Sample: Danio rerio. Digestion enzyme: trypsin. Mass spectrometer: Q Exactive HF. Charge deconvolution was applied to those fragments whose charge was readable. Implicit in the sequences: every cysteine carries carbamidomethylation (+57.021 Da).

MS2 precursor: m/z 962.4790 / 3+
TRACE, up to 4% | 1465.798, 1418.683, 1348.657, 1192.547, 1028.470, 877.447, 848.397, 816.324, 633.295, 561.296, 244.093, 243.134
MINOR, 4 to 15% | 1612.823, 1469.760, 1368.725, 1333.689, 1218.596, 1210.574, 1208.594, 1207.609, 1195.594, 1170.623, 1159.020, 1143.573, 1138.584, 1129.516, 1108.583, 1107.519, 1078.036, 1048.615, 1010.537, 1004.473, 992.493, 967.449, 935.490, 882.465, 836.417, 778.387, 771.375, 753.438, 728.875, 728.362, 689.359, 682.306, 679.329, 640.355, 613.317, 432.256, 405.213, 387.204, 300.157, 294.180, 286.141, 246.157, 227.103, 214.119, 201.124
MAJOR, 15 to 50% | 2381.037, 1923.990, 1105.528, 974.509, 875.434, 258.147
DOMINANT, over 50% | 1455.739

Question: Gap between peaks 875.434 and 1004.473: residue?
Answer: The peaks are 129.039 apart, matching glutamate (E) with residue mass 129.043.

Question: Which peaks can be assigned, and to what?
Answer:
ion	m/z
y_9	1105.53
y_7	875.43
internal SVA	258.15
b_10	1138.58
y_8	1004.47
b_11-H2O	1207.61
b_6	753.44
y_6	689.36
b_9	1010.54
internal IEG	300.16
y_10	1218.60
b_7	882.47
b_5	640.36
y_4	432.26
y_2	246.16
b_11-NH3	1208.59
b_11^2	613.32
y_5	561.30
y_12	1418.68

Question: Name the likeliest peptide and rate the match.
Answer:
1. RQQQVIEGAQSLEAELTEWQESVAR (90%)

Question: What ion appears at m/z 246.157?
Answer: Identity of m/z 246.157: y_2 - the last 2 residues (AR), charge 1+.

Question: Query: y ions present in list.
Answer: y2, y4, y5, y6, y7, y8, y9, y10 and y12.

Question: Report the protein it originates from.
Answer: Rab5 GDP/GTP exchange factor isoform X1 (rabgef1, A0A8M3AWV2), residues 489 to 513.